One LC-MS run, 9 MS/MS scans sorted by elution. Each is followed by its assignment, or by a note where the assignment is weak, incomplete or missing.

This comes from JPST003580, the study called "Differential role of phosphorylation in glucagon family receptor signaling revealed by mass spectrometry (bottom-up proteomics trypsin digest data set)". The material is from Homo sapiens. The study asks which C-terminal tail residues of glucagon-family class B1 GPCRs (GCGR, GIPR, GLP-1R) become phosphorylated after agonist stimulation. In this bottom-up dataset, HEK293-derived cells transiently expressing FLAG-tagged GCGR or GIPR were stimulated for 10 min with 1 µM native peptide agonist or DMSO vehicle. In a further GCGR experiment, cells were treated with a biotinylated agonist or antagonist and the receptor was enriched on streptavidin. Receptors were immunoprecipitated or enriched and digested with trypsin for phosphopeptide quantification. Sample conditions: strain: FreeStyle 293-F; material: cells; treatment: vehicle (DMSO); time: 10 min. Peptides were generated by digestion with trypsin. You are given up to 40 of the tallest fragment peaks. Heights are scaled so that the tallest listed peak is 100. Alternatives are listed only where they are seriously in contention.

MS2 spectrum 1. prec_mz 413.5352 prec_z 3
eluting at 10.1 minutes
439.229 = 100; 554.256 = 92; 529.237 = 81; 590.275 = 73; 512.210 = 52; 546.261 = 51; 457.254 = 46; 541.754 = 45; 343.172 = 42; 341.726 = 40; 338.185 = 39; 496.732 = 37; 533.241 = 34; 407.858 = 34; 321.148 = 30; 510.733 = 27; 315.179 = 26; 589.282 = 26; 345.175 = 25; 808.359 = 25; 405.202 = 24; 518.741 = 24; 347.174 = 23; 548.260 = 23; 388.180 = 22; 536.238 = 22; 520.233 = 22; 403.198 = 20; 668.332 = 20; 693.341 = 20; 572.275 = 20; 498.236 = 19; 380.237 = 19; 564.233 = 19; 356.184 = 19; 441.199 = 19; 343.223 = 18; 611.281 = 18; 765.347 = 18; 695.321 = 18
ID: [Carbamidomethyl]-READRDTYR, 60%; or RE[Carbamidomethyl]ADRDTYR, 10%
Annotation (first sequence): 338.185 [y2], 439.229 [y3], 554.256 [y4], 343.172 [b2], 529.237 [b4], 808.359 [y6-NH3], 512.210 [b4-NH3], 315.179 [a2], 407.858 [parent-NH3 3+]

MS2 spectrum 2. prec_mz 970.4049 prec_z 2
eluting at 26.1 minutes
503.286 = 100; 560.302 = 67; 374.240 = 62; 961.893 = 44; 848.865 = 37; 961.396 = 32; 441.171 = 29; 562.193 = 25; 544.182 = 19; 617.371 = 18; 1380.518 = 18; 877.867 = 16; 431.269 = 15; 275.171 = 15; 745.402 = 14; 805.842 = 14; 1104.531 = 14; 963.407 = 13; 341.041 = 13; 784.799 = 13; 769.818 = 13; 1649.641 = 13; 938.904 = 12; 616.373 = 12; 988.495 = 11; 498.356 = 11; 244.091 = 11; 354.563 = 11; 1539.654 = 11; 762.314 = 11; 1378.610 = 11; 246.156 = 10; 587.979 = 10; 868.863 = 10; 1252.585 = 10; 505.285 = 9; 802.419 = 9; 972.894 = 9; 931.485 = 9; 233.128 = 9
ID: DASQC[Carbamidomethyl]QM[Oxidation]DGE[Carbamidomethyl]EIEVQK, 40%; or DASQC[Carbamidomethyl]QM[Oxidation]DGEE[Carbamidomethyl]IEVQK, 20%; or [Carbamidomethyl]-DASQC[Carbamidomethyl]QM[Oxidation]DGEEIEVQK, 10%
Annotation (first sequence): 275.171 [y2], 374.240 [y3], 503.286 [y4], 616.373 [y5], 745.402 [y6], 931.485 [y7], 988.495 [y8], 1378.610 [y11], 769.818 [y12 2+], 562.193 [b5], 868.863 [y14-NH3 2+], 544.182 [b5-H2O], 961.396 [parent-H2O 2+], 961.893 [parent-NH3 2+], 244.091 [int. GE[Carbamidomethyl]]

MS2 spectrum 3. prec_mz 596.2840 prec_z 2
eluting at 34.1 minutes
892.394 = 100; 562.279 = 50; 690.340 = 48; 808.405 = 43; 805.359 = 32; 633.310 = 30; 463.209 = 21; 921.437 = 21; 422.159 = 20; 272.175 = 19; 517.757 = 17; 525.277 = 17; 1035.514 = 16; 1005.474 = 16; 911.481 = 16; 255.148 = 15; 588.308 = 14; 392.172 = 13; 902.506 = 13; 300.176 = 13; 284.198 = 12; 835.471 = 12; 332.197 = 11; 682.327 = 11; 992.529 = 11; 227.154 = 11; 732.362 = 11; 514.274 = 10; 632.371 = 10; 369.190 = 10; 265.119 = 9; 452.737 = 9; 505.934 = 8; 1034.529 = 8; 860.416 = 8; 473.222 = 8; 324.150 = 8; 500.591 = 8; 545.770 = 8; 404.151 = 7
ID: WLSDGAVAGC[Carbamidomethyl]R, 99%
Modifications: carbamidomethylation on C10 | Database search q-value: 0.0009
Annotation: 392.172 [y3], 463.209 [y4], 562.279 [y5], 633.310 [y6], 690.340 [y7], 805.359 [y8], 892.394 [y9], 1005.474 [y10], 300.176 [b2], 369.190 [b3-H2O], 272.175 [a2]

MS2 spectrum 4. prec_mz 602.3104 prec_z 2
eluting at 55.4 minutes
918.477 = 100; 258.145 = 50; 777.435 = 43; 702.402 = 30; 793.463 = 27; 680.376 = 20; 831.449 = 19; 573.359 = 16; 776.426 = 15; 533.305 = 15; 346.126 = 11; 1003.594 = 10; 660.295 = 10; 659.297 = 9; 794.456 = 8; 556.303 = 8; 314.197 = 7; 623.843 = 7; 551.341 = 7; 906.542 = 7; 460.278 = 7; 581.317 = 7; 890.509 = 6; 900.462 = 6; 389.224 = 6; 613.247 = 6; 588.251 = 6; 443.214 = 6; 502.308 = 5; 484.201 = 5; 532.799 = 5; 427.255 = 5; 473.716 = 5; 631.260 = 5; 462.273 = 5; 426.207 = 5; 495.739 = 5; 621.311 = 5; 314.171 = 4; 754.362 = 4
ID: [Carbamidomethyl]-DLSEELEALK, 65%; or D[Carbamidomethyl]LSEELEALK, 5%
Annotation (first sequence): 460.278 [y4], 573.359 [y5], 702.402 [y6], 831.449 [y7], 918.477 [y8], 631.260 [b5], 900.462 [y8-H2O], 484.201 [b4-H2O], 613.247 [b5-H2O], 258.145 [a2], 314.171 [int. LEA], 346.126 [int. SEE], 427.255 [int. LEAL], 443.214 [int. ELEA]

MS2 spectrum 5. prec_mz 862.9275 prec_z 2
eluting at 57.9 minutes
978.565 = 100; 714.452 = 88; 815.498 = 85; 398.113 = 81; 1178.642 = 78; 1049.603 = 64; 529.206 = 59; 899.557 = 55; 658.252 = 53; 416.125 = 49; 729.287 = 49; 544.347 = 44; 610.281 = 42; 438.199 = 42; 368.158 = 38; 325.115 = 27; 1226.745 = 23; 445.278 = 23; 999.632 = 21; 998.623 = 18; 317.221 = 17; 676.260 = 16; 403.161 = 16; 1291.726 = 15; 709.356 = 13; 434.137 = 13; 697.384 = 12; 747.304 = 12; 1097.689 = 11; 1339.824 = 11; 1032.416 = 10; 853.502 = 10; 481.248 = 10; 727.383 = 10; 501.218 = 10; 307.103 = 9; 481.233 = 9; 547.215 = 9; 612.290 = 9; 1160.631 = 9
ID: [Carbamidomethyl]-ESC[Carbamidomethyl]LEAYTGIVQGLK, 60%; or E[Carbamidomethyl]SC[Carbamidomethyl]LEAYTGIVQGLK, 10%
Annotation (first sequence): 317.221 [y3], 445.278 [y4], 544.347 [y5], 714.452 [y7], 815.498 [y8], 978.565 [y9], 1049.603 [y10], 1178.642 [y11], 1291.726 [y12], 434.137 [b3], 547.215 [b4], 676.260 [b5], 747.304 [b6], 1160.631 [y11-H2O], 416.125 [b3-H2O], 529.206 [b4-H2O], 658.252 [b5-H2O], 729.287 [b6-H2O]

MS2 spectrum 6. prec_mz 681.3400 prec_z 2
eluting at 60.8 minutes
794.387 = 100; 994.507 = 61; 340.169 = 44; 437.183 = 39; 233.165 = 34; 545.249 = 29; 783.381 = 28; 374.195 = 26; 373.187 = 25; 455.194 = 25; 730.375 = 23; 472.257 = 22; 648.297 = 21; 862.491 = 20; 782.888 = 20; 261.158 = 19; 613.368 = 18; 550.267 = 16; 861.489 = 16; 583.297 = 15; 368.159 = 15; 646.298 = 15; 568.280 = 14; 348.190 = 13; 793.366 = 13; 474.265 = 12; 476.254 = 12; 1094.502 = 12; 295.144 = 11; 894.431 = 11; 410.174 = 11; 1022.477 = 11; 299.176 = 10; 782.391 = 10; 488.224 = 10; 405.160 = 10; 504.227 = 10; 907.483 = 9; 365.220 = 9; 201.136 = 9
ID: [Carbamidomethyl]-YFSLPFC[Carbamidomethyl]VGSK, 40%
Annotation: 550.267 [y5], 794.387 [y7], 907.483 [y8], 994.507 [y9], 368.159 [b2], 455.194 [b3], 568.280 [b4], 437.183 [b3-H2O], 340.169 [a2], 348.190 [int. FSL], 405.160 [int. PFC[Carbamidomethyl]], 504.227 [int. PFC[Carbamidomethyl]V]

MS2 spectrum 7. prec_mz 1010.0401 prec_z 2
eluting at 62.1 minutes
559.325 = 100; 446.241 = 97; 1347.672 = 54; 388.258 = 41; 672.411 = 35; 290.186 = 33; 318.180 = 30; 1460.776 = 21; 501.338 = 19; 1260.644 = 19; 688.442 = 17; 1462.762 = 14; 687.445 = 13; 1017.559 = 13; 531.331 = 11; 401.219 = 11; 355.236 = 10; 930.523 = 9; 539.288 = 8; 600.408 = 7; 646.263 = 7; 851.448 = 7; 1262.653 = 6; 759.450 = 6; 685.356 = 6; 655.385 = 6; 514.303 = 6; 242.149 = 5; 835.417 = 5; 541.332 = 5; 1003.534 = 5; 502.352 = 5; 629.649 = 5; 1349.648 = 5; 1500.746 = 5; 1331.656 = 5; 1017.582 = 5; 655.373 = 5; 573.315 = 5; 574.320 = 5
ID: [Carbamidomethyl]-FIQLLSDQSDQSVLIQK, 70%
Annotation: 388.258 [y3], 501.338 [y4], 600.408 [y5], 687.445 [y6], 930.523 [y8], 1017.559 [y9], 573.315 [y10 2+], 1260.644 [y11], 1347.672 [y12], 1460.776 [y13], 851.448 [y15 2+], 318.180 [b2], 446.241 [b3], 559.325 [b4], 672.411 [b5], 759.450 [b6], 655.385 [b5-NH3], 1500.746 [b13-H2O], 290.186 [a2], 531.331 [a4], 242.149 [int. IQ], 355.236 [int. IQL]

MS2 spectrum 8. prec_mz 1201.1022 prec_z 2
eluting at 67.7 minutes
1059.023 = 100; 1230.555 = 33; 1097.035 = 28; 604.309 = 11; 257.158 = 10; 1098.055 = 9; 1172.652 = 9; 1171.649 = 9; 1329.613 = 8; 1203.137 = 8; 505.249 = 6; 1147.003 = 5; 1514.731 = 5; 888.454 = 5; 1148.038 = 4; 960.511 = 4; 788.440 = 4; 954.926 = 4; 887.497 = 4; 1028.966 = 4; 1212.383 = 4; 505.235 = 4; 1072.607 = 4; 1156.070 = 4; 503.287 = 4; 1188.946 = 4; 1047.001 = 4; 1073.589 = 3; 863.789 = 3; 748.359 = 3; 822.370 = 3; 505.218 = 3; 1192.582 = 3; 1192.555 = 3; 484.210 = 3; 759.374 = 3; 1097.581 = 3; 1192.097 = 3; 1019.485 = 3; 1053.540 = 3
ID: [Carbamidomethyl]-NIPPYFVALVPQEEELDDQK, 40%
Annotation: 505.218 [y4], 1230.555 [y10], 1329.613 [y11], 1059.023 [y18 2+], 888.454 [b7], 1171.649 [b10], 748.359 [y13-H2O 2+], 257.158 [a2], 1192.097 [parent-H2O 2+], 1192.582 [parent-NH3 2+], 604.309 [int. PPYFV], 1172.652 [b10 isotope]

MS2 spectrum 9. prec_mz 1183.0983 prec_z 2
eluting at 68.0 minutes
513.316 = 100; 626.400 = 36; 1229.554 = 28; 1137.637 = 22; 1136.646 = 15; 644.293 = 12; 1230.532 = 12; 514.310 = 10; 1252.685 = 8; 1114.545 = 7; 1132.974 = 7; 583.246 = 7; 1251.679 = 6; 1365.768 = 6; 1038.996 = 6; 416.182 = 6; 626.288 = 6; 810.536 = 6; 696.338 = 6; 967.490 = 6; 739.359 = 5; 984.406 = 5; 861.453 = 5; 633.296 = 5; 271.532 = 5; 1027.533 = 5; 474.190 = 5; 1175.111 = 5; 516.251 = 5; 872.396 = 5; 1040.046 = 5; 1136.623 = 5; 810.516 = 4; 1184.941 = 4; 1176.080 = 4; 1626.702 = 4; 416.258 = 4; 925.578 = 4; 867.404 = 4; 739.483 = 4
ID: [Carbamidomethyl]-TLENELDELDPDNALLPAGLR, 30%
Annotation: 416.258 [y4], 513.316 [y5], 626.400 [y6], 739.483 [y7], 810.516 [y8], 1136.646 [y11], 1251.679 [y12], 861.453 [y16 2+], 644.293 [b5], 872.396 [b7], 1114.545 [b9], 1229.554 [b10], 1626.702 [b14], 1038.996 [y19-NH3 2+], 626.288 [b5-H2O], 739.359 [b6-H2O], 984.406 [b8-NH3], 1252.685 [y12 isotope]